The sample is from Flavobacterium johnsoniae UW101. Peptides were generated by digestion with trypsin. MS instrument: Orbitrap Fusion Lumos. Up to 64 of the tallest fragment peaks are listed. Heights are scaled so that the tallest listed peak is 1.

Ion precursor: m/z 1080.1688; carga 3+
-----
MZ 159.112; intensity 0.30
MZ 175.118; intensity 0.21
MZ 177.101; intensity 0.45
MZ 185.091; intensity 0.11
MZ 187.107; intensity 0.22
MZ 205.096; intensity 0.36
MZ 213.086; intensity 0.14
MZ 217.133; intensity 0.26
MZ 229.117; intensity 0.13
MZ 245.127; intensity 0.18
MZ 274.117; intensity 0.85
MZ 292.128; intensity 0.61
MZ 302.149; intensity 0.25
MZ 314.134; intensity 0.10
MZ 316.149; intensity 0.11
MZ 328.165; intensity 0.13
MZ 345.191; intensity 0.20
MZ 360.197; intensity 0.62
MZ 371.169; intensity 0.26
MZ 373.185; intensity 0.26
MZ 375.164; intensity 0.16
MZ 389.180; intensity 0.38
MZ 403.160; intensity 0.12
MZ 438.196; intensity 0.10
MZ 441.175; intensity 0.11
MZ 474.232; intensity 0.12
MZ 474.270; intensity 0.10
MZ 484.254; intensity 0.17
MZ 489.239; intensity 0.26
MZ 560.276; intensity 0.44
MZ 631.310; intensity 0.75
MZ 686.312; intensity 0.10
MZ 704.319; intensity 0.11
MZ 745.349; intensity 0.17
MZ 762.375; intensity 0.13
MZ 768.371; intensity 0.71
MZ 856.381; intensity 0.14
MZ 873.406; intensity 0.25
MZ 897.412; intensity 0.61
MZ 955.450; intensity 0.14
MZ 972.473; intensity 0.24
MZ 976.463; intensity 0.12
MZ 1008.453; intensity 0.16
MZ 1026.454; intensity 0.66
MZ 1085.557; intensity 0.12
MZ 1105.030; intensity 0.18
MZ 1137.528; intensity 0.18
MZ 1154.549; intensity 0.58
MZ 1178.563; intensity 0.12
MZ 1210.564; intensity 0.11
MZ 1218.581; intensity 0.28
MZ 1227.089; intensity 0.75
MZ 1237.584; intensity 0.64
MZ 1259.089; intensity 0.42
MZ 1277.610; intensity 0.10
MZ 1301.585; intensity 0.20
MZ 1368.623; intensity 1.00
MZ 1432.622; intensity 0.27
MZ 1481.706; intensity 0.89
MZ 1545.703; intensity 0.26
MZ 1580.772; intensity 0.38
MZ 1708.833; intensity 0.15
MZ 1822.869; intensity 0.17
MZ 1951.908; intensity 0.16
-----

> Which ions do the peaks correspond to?
- 175.118: y1
- 360.197: y3
- 489.239: y4
- 560.276: y5
- 631.310: y6
- 768.371: y7
- 897.412: y8
- 1026.454: y9
- 1154.549: y10
- 1301.585: y11
- 1432.622: y12
- 1545.703: y13
- 1008.453: y17(2+)
- 1210.564: y21(2+)
- 1259.089: y22(2+)
- 205.096: b2
- 292.128: b3
- 1137.528: y10-NH3
- 1237.584: y11-CH4SO
- 1368.623: y12-CH4SO
- 1481.706: y13-CH4SO
- 1580.772: y14-CH4SO
- 1708.833: y15-CH4SO
- 1822.869: y16-CH4SO
- 1951.908: y17-CH4SO
- 976.463: y17-CH4SO(2+)
- 1178.563: y21-CH4SO(2+)
- 1227.089: y22-CH4SO(2+)
- 274.117: b3-H2O
- 373.185: b4-H2O
- 704.319: b7-H2O
- 177.101: a2
- 159.112: internal SV-CO
- 187.107: internal SV
- 217.133: internal PF-CO
- 229.117: internal VE
- 245.127: internal PF
- 302.149: internal PFG
- 316.149: internal SVE
- 389.180: internal PFGS

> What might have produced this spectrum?
GFSVETTPFGSIENQVIMM(ox)KEEHAAEGQR (fairly confident) or GFSVETTPFGSIENQVIM(ox)MKEEHAAEGQR (doubtful)
Same sequence; the site is what is uncertain.